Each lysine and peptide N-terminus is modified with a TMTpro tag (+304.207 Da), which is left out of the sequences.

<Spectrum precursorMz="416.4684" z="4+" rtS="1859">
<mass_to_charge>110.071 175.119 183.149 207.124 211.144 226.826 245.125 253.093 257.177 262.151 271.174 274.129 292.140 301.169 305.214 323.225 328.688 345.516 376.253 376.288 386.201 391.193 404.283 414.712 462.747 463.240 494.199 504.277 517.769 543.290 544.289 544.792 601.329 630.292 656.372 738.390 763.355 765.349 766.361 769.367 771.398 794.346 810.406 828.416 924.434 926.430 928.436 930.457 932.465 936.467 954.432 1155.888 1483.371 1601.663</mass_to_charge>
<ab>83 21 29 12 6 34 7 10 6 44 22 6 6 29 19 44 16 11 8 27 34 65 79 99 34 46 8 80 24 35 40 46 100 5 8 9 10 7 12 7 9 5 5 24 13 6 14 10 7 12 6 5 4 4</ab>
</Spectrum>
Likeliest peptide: VHDDGPHPIESR
Estimated confidence: medium
Alternative assignments: VHDDGPHPLESR (very low)
The I/L forms fit the peaks equally well.
Labelled peaks (first sequence):
- 175.119: y1
- 262.151: y2
- 391.193: y3
- 504.277: y4
- 601.329: y5
- 301.169: y5^2+
- 738.390: y6
- 630.292: y11^2+
- 404.283: b1
- 271.174: b2^2+
- 656.372: b3
- 328.688: b3^2+
- 771.398: b4
- 386.201: b4^2+
- 828.416: b5
- 414.712: b5^2+
- 463.240: b6^2+
- 245.125: y2-17
- 810.406: b5-18
- 376.288: a1
- 183.149: int PI-28
- 211.144: int PI
- 253.093: int HD
- 292.140: int GPH
- 110.071: imm. H
- 305.214: tag ion

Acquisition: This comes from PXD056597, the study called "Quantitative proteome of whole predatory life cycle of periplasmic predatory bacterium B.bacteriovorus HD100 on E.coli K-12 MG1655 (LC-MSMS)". Species of origin: Bdellovibrio bacteriovorus HD100. The sample: strain: HD100 and K-12 MG1655; material: cell pellet; genotype: wild type; medium: Ca/HEPES buffer. The digest was prepared with trypsin. Which instrument? Orbitrap Fusion Lumos.